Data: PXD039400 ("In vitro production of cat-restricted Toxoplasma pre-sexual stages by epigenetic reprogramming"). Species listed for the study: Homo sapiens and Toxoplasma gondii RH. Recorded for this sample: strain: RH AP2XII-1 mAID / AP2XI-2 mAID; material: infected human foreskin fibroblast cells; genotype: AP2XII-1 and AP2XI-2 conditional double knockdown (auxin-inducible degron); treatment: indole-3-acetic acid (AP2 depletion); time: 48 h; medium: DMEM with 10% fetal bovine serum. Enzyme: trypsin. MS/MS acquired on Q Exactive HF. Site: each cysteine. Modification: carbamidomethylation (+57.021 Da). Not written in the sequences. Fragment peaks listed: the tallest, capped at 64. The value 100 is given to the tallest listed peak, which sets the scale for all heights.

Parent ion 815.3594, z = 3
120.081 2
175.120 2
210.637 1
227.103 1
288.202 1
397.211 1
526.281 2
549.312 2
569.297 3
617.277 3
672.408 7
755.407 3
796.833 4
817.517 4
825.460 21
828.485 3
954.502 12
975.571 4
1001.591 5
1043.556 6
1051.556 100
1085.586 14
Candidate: CNHCDRCFSRSDHLALHMK (prob. 30%)
Fragment assignments: 1051.556 (y9+), 120.081 (immonium F), 526.281 (y9++)